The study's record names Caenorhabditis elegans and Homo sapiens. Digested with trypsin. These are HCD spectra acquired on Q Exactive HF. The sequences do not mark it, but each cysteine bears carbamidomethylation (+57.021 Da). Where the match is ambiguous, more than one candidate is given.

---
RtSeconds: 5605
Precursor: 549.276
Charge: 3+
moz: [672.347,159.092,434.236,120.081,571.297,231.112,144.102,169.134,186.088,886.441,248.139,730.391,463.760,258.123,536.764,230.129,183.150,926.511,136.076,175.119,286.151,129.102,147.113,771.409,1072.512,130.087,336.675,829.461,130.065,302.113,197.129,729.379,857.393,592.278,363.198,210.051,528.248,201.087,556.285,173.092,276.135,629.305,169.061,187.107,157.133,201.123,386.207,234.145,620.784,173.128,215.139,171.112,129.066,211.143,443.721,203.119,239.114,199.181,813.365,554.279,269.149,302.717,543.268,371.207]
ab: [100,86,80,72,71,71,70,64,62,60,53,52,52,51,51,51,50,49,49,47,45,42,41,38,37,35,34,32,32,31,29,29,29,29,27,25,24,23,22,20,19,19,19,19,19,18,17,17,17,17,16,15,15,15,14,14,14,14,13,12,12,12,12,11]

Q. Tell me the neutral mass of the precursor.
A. The value is 1644.806 Da, the product of (m/z − 1.00728) and 3.

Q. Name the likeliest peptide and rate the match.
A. QFIGQWDVTHATSR
Assignment confidence: firm, 99%

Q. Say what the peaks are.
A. 672.347 y6; 159.092 immonium W; 434.236 y4; 120.081 immonium F; 571.297 y5; 186.088 GQ internal; 886.441 y8; 248.139 a2; 258.123 b2-H2O; 536.764 y9 2+; 175.119 y1; 286.151 y5 2+; 771.409 y7; 1072.512 y9; 336.675 y6 2+; 302.113 WD internal; 857.393 b7-H2O; 592.278 y10-NH3 2+; 363.198 y3; 528.248 y9-NH3 2+; 556.285 b5-H2O; 173.092 AT internal; 276.135 b2; 629.305 y11 2+; 201.123 VT internal; 386.207 y7 2+; 620.784 y11-NH3 2+; 173.128 VT-CO internal; 171.112 IG internal; 443.721 y8 2+; 239.114 TH internal; 543.268 parent-H2O 3+; 371.207 b3-H2O

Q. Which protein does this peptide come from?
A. Cytochrome b-c1 complex subunit 1, mitochondrial (ucr-1, P98080, Caenorhabditis elegans), residues 297 to 310.

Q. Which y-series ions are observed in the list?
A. y1, y3, y4, y5, y6, y7, y8, y9 and y11.

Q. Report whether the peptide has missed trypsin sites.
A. There are none.